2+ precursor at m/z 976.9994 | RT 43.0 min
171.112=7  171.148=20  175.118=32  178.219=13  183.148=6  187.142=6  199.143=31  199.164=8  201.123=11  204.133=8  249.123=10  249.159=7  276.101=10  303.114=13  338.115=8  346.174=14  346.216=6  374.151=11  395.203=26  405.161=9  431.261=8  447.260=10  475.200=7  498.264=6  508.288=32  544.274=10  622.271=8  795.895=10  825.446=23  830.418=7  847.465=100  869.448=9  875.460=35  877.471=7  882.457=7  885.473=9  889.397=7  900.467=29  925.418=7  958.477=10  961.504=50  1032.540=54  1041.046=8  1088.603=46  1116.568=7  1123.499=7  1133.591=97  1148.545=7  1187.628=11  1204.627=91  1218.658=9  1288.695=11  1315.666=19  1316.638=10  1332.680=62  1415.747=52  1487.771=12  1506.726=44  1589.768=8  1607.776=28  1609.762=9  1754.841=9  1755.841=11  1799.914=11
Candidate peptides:
#1 VVFTC[Propionamide]QATANPEILGYR | 90%
Precursor error: +0.9 ppm; Cleavages seen: 12 of 16; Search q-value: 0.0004; Taxon: Homo sapiens; Neutral mass: 1951.984 Da; Residues the ladder does not order: P11-I13, G15-Y16
Peak labels:
175.118 y1
395.203 y3
508.288 y4
847.465 y7
961.504 y8
1032.540 y9
1133.591 y10
1204.627 y11
1332.680 y12
1506.726 y13
1607.776 y14
1754.841 y15
199.143 b2
346.216 b3
447.260 b4
1116.568 y10-17
1315.666 y12-17
1589.768 y14-18
171.148 a2
171.112 int LG
249.123 int FT
276.101 int TC[Propionamide]
303.114 int C[Propionamide]Q
374.151 int C[Propionamide]QA
1755.841 y15 13C

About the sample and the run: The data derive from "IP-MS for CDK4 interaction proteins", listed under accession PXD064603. The sample was taken from Homo sapiens. Sample details: strain: HEK-293T; material: cells; genotype: Flag-CDK4 overexpression; treatment: anti-Flag immunoprecipitation; time: 48 h after transfection; extract: Flag M2-agarose pull-down, SDS-PAGE. Cleavage enzyme: trypsin. The instrument was Orbitrap Fusion Lumos, and the fragmentation method was HCD.